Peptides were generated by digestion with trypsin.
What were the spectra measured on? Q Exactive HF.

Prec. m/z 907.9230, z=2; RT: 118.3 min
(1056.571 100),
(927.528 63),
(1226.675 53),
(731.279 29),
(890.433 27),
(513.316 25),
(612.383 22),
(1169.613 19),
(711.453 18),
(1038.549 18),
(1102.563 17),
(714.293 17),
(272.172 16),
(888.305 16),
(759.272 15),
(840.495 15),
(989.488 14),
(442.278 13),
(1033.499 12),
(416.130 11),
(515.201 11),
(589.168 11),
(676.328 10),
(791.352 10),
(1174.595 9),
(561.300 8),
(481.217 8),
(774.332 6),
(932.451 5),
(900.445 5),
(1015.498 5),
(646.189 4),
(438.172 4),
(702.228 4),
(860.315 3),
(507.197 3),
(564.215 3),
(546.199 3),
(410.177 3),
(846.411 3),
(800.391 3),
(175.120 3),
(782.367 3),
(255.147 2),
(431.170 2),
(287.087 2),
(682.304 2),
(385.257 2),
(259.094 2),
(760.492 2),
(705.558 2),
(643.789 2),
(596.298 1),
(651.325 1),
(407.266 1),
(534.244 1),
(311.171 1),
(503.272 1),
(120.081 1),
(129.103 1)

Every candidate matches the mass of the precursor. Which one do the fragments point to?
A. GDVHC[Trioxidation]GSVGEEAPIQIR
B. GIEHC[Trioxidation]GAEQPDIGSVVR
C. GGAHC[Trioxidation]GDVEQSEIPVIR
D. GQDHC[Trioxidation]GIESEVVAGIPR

D
Matched b and y ions by option: 2 for A, 1 for B, 2 for C and 15 for D.

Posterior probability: 0.90
Peak identities: y1+ at 175.120, y2-NH3+ at 255.147, y2+ at 272.172, y3+ at 385.257, a4+ at 410.177, b4+ at 438.172, y4+ at 442.278, y5+ at 513.316, b5+ at 589.168, y6+ at 612.383, b6+ at 646.189, y7+ at 711.453, a7+ at 731.279, b7+ at 759.272, y8+ at 840.495, y9+ at 927.528, y10+ at 1056.571, y12+ at 1226.675